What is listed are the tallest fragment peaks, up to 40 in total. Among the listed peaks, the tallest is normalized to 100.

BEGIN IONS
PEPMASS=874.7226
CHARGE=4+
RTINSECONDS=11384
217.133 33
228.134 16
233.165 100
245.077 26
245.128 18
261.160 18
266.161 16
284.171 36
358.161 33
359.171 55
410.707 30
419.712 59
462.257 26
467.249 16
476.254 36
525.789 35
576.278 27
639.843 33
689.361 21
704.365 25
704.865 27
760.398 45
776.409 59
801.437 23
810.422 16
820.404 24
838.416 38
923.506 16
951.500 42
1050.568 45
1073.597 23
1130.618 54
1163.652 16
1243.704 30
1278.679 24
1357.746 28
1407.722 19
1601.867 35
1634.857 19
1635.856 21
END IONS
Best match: LFPGNRPTNTIVLDELNPFNLGSLIALYEHK
ID confidence: high, 90%
Alternatives: -
Elemental formula: C161H251N41O46
Calculated mass: 3494.8562 Da
Error: +1.5 ppm
Intensity explained: 43%
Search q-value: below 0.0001
Ions assigned:
| m/z | ion |
|---|---|
| 284.171 | y2 |
| 576.278 | y4 |
| 689.361 | y5 |
| 760.398 | y6 |
| 1073.597 | y9 |
| 1130.618 | y10 |
| 1243.704 | y11 |
| 1357.746 | y12 |
| 1601.867 | y14 |
| 801.437 | y14 2+ |
| 261.160 | b2 |
| 266.161 | y2-H2O |
| 233.165 | a2 |
| 358.161 | internal LDE |
| 359.171 | internal NPF |

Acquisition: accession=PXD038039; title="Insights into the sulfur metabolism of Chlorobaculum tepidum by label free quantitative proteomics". Organism: Chlorobaculum tepidum TLS. Recorded for this sample: material: whole cell lysate; time: 20 hours post incubation. Peptides were generated by digestion with trypsin. Fragmentation technique: HCD.